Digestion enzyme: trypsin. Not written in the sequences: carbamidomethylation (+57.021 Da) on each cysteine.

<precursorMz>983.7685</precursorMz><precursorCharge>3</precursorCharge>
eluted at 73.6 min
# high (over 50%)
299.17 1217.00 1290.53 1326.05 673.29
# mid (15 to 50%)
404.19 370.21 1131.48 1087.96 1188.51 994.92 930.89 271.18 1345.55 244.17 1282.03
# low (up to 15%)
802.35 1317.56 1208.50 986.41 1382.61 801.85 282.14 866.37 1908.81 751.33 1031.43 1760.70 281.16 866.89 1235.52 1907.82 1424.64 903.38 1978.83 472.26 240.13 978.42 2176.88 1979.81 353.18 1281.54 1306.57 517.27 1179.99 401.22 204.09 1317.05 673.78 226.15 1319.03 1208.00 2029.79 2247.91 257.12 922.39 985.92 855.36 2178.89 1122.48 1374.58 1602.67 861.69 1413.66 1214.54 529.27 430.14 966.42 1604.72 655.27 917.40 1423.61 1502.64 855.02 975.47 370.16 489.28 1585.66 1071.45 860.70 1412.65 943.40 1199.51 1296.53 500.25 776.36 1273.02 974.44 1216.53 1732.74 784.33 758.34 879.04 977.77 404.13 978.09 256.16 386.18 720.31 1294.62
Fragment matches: b3 = 299.17, y22^2+ = 1217.00, y23^2+ = 1290.53, y24^2+ = 1326.05, y6 = 673.29, y3 = 404.19, b4 = 370.21, y20^2+ = 1131.48, y19^2+ = 1087.96, y21^2+ = 1188.51, y18^2+ = 994.92, y17^2+ = 930.89, a3 = 271.18, y13 = 1345.55, y2 = 244.17, y23-17^2+ = 1282.03, y7 = 802.35, y24-17^2+ = 1317.56, y22-17^2+ = 1208.50, y18-17^2+ = 986.41, y25^2+ = 1382.61, y15^2+ = 801.85, b3-17 = 282.14, y16^2+ = 866.37, y14^2+ = 751.33, y10 = 1031.43, b3-18 = 281.16, y8 = 903.38, b4-17 = 353.18, y23-18^2+ = 1281.54, b5 = 517.27, y21-17^2+ = 1179.99, y24-18^2+ = 1317.05, y2-18 = 226.15, y22-18^2+ = 1208.00, y17-17^2+ = 922.39, y18-18^2+ = 985.92, y20-18^2+ = 1122.48, y15 = 1602.67, PGDC internal = 430.14, b14 = 1604.72, y6-18 = 655.27, a5 = 489.28, y15-17 = 1585.66, b5-17 = 500.25, y9 = 974.44, y7-18 = 784.33, b8-17 = 758.34, p-18^3+ = 977.77, p-17^3+ = 978.09, ALA internal = 256.16, y3-18 = 386.18
Proposed sequence: NALAFGNSWQEETRPGCGATEPGDCPK
Certainty: 99%
Elemental formula: C123H185N37O44S2 | Calculated monoisotopic mass: 2948.2818 Da | Mass error: +0.6 ppm | Explained intensity: 82% | Bond coverage: 20 of 26 | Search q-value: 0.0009 | Protein: IgGFc-binding protein (FCGBP, Q9Y6R7) | Organism: Homo sapiens | Order not fixed by the main ion series: N1-A2, P15-C17, P22-D24, P26-K27